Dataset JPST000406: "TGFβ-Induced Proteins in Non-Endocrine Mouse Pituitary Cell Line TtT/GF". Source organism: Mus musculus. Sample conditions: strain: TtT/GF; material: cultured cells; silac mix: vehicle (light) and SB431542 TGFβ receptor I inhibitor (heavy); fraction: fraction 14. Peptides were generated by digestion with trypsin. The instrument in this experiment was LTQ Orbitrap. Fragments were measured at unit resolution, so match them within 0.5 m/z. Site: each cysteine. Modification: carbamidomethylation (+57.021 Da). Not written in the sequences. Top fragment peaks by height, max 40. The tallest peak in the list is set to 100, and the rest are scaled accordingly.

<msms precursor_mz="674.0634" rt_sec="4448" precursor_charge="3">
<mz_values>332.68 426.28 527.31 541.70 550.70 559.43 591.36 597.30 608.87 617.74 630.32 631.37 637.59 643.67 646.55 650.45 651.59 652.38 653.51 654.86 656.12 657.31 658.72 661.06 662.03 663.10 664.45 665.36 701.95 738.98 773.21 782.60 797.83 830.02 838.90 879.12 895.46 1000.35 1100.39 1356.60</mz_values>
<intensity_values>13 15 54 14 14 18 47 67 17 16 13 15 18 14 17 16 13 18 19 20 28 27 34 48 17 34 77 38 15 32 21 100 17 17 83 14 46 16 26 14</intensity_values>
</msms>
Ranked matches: {"TEILSLEK(+6.02)PLLLHTGMGR(+6.02)": 0.99}
Modifications: a heavy SILAC label on K8 and a heavy SILAC label on R18
Chemical formula: C77[13C]12H154N24O26S
Monoisotopic mass: 2019.1589 Da
Share of listed intensity explained: 51%
Bonds covered: 9 of 17
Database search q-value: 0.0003
Order taken from the database: T1-E2, L6-E7, P9-L12, G15-R18
Explained peaks: 782.60 y14^2+, 838.90 y15^2+, 664.45 y6, 527.31 y5, 895.46 y16^2+, 665.36 y6 isotope, 738.98 y13^2+, 1100.39 y10, 608.87 y11-H2O^2+, 797.83 b14^2+, 830.02 y15-H2O^2+, 617.74 y11^2+, 426.28 y4, 1356.60 b12, 550.70 y10^2+, 332.68 y6^2+